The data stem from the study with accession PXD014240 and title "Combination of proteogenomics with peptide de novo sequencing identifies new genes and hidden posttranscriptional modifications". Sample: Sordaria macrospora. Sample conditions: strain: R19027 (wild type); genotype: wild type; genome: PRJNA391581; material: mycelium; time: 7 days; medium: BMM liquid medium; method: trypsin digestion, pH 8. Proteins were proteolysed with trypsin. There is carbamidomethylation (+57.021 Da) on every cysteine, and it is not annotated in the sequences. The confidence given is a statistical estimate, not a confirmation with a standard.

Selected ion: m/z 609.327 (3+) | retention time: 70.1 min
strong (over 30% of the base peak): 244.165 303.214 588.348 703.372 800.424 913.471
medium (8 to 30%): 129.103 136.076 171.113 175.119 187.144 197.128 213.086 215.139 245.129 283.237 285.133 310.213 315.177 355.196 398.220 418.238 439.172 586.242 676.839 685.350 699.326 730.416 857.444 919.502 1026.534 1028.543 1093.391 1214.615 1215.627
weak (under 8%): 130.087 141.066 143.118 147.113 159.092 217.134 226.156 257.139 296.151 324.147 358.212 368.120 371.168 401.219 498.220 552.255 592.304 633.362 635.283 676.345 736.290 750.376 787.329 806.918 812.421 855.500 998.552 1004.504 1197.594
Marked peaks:
- y1, 175.119
- y2, 303.214
- y3, 418.238
- y5, 588.348
- y6, 703.372
- y7, 800.424
- y9, 1028.543
- y10, 1214.615
- y11(2+), 676.345
- b2, 215.139
- b7, 913.471
- b8, 1026.534
- y3-17, 401.219
- y10-17, 1197.594
- b2-18, 197.128
- b3-18, 310.213
- a2, 187.144
- internal-GL-28, 143.118
- internal-GL, 171.113
- internal-PD, 213.086
- internal-FH-28, 257.139
- internal-FH, 285.133
- internal-HW-28, 296.151
- internal-HW, 324.147
- internal-LFH, 398.220
- internal-HWD, 439.172
- internal-PDGLD, 498.220
- internal-HWDL, 552.255
- internal-FHWD, 586.242
- imm(W), 159.092
- y10 iso1, 1215.627
Match: ITLFHWDLPDGLDKR (99%)
Protein: beta-glucosidase (SMACR_02293, A0A8S8ZHS7)
Position in protein: 116-130
Peptide ends: one end was not made by the enzyme
Residues the ladder does not order: I1-T2, L3-F4, G11-L12